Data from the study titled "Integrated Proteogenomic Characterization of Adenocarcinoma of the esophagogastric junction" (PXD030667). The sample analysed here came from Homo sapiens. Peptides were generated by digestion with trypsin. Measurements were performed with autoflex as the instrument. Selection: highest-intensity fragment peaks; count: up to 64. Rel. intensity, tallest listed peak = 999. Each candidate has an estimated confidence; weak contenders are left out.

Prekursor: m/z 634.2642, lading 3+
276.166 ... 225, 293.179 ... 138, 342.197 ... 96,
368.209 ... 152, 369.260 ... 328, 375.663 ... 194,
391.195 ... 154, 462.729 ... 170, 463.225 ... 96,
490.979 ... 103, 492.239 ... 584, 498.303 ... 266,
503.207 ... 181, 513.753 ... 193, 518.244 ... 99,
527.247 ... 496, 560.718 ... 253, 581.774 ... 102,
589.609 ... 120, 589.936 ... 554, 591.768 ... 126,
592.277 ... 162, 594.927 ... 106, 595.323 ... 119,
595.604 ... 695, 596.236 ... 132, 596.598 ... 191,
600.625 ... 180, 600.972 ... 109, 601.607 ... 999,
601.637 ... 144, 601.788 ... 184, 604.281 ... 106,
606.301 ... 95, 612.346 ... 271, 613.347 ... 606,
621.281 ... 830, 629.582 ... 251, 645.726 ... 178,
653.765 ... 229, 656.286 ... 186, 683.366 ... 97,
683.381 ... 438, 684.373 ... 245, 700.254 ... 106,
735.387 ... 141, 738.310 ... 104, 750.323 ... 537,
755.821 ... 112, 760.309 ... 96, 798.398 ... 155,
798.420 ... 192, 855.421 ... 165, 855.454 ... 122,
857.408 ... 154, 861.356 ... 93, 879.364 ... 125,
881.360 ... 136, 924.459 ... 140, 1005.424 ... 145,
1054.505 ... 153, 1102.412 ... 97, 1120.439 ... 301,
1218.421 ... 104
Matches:
1) RVIENADGS[Phospho]EEETDTR	high
Modified residues: phosphorylation on S9; Chemical formula: C71H118N23O36P; Calculated mass: 1899.7847 Da; Precursor mass error: -7.3 ppm; Bonds covered: 12 of 15; Species: Homo sapiens; Observed mass: 1899.771 Da
Peaks accounted for:
276.166 y2
391.195 y3
492.239 y4
621.281 y5
750.323 y6
375.663 y6++
879.364 y7
1218.421 y10
369.260 b3
498.303 b4
612.346 b5
683.381 b6
342.197 b6++
798.420 b7
855.421 b8
861.356 y7-H2O
1005.424 y9-H3PO4
1120.439 y10-H3PO4
560.718 y10-H3PO4++
596.236 y11-H3PO4++
595.323 b5-NH3
924.459 b9-H3PO4
462.729 b9-H3PO4++
503.207 b9-NH3++
527.247 b10-H3PO4++
591.768 b11-H3PO4++
656.286 b12-H3PO4++
601.607 p-H3PO4+++